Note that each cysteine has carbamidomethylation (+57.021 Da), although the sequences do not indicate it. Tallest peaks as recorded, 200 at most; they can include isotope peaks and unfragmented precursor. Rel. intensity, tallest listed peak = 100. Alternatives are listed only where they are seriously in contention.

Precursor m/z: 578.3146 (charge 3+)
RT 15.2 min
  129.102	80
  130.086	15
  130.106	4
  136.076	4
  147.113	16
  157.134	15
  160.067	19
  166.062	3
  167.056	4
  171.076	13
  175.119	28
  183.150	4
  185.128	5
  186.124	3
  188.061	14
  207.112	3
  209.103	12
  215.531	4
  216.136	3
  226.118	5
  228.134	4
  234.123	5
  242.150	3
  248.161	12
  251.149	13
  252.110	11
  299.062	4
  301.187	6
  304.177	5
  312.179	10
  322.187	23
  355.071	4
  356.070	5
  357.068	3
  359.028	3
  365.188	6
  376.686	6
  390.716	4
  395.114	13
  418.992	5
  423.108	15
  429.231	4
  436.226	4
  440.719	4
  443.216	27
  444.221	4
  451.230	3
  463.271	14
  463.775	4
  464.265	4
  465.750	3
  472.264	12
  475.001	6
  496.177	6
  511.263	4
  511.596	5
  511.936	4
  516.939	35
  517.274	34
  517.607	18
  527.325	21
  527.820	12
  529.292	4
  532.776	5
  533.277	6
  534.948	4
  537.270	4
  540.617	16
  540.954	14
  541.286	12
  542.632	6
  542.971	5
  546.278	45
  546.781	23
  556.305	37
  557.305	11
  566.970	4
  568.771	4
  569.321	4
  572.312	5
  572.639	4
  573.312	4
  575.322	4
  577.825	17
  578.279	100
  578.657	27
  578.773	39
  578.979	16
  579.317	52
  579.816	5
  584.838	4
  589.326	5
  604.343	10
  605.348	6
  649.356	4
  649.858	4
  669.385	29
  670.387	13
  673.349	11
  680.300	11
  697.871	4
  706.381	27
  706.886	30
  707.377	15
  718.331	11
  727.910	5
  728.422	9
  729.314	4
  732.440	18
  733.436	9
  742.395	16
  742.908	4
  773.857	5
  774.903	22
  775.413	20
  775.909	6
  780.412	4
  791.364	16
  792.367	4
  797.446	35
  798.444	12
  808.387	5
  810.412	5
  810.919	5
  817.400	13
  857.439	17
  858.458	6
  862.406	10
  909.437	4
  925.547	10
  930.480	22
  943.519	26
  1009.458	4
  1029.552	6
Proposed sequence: LAHNEDKKQLLMHR
Conf.: 99%
Other contenders: none
Modified residues: none
Theoretical neutral mass: 1731.9203 Da
Precursor mass error: +1.0 ppm
Share of listed intensity explained: 38%
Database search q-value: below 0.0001
Protein match: Peptidase M20 dimerisation domain-containing protein (A0A7M7HCK2)
Observed mass: 1731.922 Da
Peak assignments: 556.305 -> y4; 516.939 -> y12³⁺; 797.446 -> y6; 517.274 -> y12³⁺ 13C; 706.886 -> y11²⁺ 13C; 669.385 -> y5; 175.119 -> y1; 443.216 -> y3; 706.381 -> y11²⁺; 322.187 -> b3; 774.903 -> y12²⁺; 527.325 -> y8²⁺; 517.607 -> y12³⁺ 13C2; 791.364 -> b7-NH3; 540.617 -> y13³⁺; 157.134 -> a2; 463.271 -> y7²⁺; 540.954 -> y13³⁺ 13C; 670.387 -> y5 13C; 798.444 -> y6 13C; 541.286 -> y13³⁺ 13C2; 557.305 -> y4 13C; 680.300 -> b6; 925.547 -> y7; 312.179 -> y2; 496.177 -> internal-HNED; 533.277 -> b9²⁺ 13C; 808.387 -> b7; 304.177 -> b3-H2O; 810.412 -> y13²⁺; 572.312 -> precursor-H2O³⁺; 810.919 -> y13²⁺ 13C; 185.128 -> b2; 589.326 -> b10²⁺; 532.776 -> b9²⁺; 649.356 -> y10²⁺; 436.226 -> b4; 697.871 -> y11-NH3²⁺; 649.858 -> y10²⁺ 13C; 463.775 -> y7²⁺ 13C; 584.838 -> y9²⁺; 390.716 -> y6-NH3²⁺; 444.221 -> y3 13C; 780.412 -> y6-NH3; 792.367 -> b7-NH3 13C

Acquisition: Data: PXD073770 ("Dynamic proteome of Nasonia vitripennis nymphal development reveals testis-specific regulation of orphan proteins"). Organism of origin: Nasonia vitripennis. Proteolysis: trypsin. Instrument of acquisition: Q Exactive HF.